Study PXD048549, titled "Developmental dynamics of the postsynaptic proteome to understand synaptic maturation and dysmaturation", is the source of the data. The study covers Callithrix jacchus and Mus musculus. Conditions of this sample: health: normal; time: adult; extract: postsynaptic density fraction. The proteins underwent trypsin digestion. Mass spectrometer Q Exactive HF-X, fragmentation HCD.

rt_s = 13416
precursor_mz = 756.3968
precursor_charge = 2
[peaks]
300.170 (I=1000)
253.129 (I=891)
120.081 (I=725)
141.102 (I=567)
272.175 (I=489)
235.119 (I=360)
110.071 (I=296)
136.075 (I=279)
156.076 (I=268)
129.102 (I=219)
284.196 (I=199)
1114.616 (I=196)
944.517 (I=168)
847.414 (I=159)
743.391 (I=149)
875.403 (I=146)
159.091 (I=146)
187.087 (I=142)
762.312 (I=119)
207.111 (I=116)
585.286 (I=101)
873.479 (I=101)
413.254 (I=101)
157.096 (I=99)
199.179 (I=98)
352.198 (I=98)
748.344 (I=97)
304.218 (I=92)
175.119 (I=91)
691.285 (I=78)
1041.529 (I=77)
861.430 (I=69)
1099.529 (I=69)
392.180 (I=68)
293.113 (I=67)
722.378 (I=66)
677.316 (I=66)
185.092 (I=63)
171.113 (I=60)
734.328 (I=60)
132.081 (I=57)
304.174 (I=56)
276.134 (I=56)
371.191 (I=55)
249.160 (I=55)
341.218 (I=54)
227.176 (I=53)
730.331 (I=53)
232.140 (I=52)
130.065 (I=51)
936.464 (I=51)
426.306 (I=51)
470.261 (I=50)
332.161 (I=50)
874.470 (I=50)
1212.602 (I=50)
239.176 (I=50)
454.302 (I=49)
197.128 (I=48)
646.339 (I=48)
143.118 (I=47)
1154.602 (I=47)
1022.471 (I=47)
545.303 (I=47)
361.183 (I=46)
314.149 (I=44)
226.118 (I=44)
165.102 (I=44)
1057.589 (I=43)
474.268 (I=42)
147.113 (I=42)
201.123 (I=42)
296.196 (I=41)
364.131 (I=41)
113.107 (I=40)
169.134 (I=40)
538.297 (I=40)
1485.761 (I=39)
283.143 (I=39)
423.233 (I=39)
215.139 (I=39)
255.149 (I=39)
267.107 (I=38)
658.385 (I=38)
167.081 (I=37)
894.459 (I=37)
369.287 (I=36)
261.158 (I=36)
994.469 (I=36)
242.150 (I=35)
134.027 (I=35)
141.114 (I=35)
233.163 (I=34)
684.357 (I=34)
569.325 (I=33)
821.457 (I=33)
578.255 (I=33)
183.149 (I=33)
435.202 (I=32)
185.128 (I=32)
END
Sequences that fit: {"IWIYDVGELAVPH": "very high"}
PTMs: none; Elemental formula: C73H106N16O19; Calculated monoisotopic mass: 1510.7820 Da; Precursor mass error: -2.0 ppm; Cleavages seen: 9 of 12; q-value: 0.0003; Observed mass: 1510.779 Da; Peptide ends: one end was not made by the enzyme
Interpreted peaks: 156.076 y1, 253.129 y2, 352.198 y3, 423.233 y4, 722.378 y7, 821.457 y8, 936.464 y9, 1099.529 y10, 300.170 b2, 413.254 b3, 235.119 y2-H2O, 272.175 a2, 284.196 internal LAV, 371.191 internal GELA, 392.180 internal IYD, 578.255 internal WIYD, 110.071 immonium H, 136.075 immonium Y, 159.091 immonium W